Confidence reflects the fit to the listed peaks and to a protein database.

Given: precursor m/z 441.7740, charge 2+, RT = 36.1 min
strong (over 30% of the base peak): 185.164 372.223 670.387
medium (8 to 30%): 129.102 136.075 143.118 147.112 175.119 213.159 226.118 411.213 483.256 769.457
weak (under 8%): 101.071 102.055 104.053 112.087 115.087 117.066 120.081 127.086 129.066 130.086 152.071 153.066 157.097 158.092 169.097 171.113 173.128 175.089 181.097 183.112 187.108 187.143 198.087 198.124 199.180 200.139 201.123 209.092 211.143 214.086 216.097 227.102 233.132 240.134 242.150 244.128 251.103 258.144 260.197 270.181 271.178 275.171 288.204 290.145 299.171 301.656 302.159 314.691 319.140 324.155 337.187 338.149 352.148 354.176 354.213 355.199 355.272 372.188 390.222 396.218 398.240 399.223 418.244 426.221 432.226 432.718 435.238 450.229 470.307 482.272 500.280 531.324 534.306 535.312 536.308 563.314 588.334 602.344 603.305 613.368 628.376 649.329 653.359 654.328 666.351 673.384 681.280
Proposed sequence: LVGLQPQK - 0.99
Chemical formula: C40H71N11O11 | Calculated mass: 881.5335 Da | Precursor error: -0.0 ppm | Matched intensity: 70% | Backbone bonds with an ion: 7 of 7 | Neutral mass: 881.533 Da | Order not fixed by the main ion series: none
What each peak is:
  101.07 imm. Q
  129.10 y1-H2O
  130.09 y1-NH3
  143.12 internal-GL-CO
  147.11 y1
  157.10 internal-VG
  171.11 internal-GL
  185.16 a2
  198.12 internal-QP-CO
  213.16 b2
  226.12 internal-QP
  242.15 internal-LQ
  258.14 y2-NH3
  270.18 b3
  275.17 y2
  299.17 internal-GLQ
  354.18 internal-QPQ
  354.21 y3-H2O
  355.20 y3-NH3
  372.22 y3
  398.24 internal-VGLQ
  482.27 y4-H2O
  483.26 y4-NH3
  500.28 y4
  613.37 y5
  653.36 y6-NH3
  670.39 y6
  769.46 y7

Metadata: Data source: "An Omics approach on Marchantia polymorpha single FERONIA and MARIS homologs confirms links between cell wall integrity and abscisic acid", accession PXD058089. Sample species: Marchantia polymorpha. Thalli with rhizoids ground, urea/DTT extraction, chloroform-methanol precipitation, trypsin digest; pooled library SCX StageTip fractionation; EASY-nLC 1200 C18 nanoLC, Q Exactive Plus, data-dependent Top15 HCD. Sample conditions: run type: fraction series; material: thallus with rhizoids; pooled conditions: Tak-1, Tak-2, Mpfer-1, Mpmri-1; extract: strong cation exchange fractionation; fraction: SCX fraction 6. The sample was digested using trypsin. Fragmentation was carried out by HCD, with Q Exactive Plus as the instrument.